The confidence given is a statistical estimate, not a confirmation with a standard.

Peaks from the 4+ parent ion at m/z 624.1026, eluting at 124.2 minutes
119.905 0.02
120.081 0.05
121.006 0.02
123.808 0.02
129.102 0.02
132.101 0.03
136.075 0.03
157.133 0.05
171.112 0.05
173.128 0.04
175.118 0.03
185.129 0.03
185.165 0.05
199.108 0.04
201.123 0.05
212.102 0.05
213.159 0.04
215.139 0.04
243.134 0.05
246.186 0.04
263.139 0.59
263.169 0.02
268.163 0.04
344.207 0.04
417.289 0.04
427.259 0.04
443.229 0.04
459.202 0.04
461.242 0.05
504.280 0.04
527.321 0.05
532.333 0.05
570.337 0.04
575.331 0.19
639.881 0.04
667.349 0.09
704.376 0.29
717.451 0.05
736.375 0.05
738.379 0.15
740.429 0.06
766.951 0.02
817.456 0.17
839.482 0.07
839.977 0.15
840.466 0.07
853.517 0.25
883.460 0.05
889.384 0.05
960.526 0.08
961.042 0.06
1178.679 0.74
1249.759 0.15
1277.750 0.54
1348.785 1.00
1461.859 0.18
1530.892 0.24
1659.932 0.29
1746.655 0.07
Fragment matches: y2 +PF at 263.139, y4 +PT at 461.242, b6 at 740.429, b7 +L at 853.517, b7++ at 427.259, b9++ +PI at 532.333, b10 +D at 1178.679, b11 +V at 1277.750, b12 +A at 1348.785, b13 +I at 1461.859, b15++ +SE at 839.482, b17++ +IE at 960.526, y4-H2O at 443.229, b14-H2O at 1530.892, b15-H2O at 1659.932, a11 at 1249.759, int. AI-CO at 157.133, int. VA at 171.112, int. IS-CO at 173.128, int. AI at 185.129, int. PT at 199.108, int. IS at 201.123, int. EI-CO at 215.139, int. EI at 243.134, imm. F at 120.081
Hits: {"RPVHLHLPIDVAISEIEIPTPF": "confident, 99%"}
PTMs: none
Theoretical neutral mass: 2492.3791 Da
Share of listed intensity explained: 69%
Observed mass: 2492.381 Da
Peptide ends: one end was not made by the enzyme
Residues whose order the peaks leave open: R1-H6, P8-I9, S14-E15, I16-E17, P19-T20, P21-F22

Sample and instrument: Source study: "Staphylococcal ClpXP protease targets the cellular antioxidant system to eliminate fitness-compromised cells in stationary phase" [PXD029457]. The sample originates from Staphylococcus aureus. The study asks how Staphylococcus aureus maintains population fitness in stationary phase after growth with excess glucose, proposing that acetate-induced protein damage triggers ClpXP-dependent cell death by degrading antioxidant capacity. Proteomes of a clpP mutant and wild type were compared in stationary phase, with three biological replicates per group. The protein sample was treated with trypsin for digestion. Which instrument? Orbitrap Fusion Lumos.